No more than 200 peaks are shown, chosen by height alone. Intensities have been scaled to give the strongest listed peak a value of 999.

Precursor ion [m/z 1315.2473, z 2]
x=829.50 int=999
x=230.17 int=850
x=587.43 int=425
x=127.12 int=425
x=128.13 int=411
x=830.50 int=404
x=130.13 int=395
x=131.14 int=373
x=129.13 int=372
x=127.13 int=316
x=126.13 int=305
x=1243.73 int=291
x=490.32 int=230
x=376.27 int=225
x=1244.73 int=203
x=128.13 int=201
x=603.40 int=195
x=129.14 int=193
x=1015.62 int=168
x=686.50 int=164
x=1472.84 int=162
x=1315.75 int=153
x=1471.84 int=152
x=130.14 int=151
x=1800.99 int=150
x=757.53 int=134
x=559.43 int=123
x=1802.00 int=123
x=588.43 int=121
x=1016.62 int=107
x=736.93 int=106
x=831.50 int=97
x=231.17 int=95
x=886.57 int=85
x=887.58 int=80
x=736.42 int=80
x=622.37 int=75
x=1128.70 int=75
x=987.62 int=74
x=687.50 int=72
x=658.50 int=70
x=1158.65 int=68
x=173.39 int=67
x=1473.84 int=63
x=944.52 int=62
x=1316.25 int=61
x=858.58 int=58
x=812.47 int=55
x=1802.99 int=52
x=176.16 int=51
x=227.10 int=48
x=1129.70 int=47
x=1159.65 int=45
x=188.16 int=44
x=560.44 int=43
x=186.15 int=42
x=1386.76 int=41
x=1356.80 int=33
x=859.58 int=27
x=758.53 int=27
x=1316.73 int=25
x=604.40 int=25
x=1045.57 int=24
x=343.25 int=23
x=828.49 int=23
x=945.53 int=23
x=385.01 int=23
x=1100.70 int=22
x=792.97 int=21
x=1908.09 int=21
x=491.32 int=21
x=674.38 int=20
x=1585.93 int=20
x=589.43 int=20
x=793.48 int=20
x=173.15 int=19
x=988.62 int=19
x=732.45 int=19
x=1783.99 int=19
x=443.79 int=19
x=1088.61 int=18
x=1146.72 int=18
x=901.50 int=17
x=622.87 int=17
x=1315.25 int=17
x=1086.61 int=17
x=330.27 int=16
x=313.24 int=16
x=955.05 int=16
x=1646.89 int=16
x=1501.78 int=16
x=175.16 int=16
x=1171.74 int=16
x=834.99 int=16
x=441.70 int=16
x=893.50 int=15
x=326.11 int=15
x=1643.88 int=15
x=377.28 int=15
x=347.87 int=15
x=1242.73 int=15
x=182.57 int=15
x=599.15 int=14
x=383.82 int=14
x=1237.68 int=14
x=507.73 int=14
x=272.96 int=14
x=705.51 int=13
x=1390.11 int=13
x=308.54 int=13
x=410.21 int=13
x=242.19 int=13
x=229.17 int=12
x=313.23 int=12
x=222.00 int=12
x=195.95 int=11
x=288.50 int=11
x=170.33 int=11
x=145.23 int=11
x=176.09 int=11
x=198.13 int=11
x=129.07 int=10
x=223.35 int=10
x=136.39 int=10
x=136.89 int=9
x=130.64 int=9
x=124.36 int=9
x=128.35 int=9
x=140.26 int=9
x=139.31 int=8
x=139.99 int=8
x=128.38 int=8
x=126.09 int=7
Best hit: [TMT6plex]-K[TMT6plex]VAEELDIDLTDPELNK[TMT6plex], probability 0.99
PTMs: a TMT 6/10/11-plex tag on the N-terminus, a TMT 6/10/11-plex tag on K1 and a TMT 6/10/11-plex tag on K17
Monoisotopic mass: 2628.4830 Da
Precursor mass error: -1.1 ppm
Bond coverage: 16 of 16
Source protein: Igloo, isoform A (igl, Q7JPS2)
Residues: 203-219
Protein's organism: Drosophila melanogaster
Order not fixed by the main ion series: none
Ion assignments: tag reporter 126.13; tag reporter 127.12; tag reporter 127.13; tag reporter 128.13; tag reporter 128.13; tag reporter 129.13; tag reporter 129.14; tag reporter 130.13; tag reporter 130.14; tag reporter 131.14; internal PE 227.10; intact tag 230.17; intact tag isotope 231.17; y1 376.27; y1 isotope 377.28; y2 490.32; y2 isotope 491.32; a1 559.43; a1 isotope 560.44; b1 587.43; b1 isotope 588.43; b1 2nd isotope 589.43; y3 603.40; y3 isotope 604.40; a2 658.50; b2 686.50; b2 isotope 687.50; y4 732.45; b9++ 736.42; b9++ isotope 736.93; b3 757.53; b3 isotope 758.53; b10++ 792.97; y5-NH3 812.47; y5 829.50; y5 isotope 830.50; y5 2nd isotope 831.50; a4 858.58; a4 isotope 859.58; b4 886.57; b4 isotope 887.58; y6 944.52; y6 isotope 945.53; a5 987.62; a5 isotope 988.62; b5 1015.62; b5 isotope 1016.62; y7 1045.57; a6 1100.70; b6 1128.70; b6 isotope 1129.70; y8 1158.65; y8 isotope 1159.65; b7 1243.73; b7 isotope 1244.73; precursor++ 1315.25; b8 1356.80; y10 1386.76; b9 1471.84; b9 isotope 1472.84; b9 2nd isotope 1473.84; y11 1501.78; b12 1800.99; b12 isotope 1802.00; b12 2nd isotope 1802.99

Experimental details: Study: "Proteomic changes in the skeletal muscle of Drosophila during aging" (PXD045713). Sample species: Drosophila melanogaster. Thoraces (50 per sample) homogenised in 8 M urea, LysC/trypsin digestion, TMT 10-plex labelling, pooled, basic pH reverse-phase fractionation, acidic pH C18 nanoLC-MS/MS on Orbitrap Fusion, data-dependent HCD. Sample details: run type: fraction series; strain: w1118; material: thorax (skeletal muscle), male; mixed conditions: age 1 week and 8 weeks; fraction: 10. For digestion, trypsin was used. Peptides were fragmented with HCD and the spectra were recorded on Orbitrap Fusion.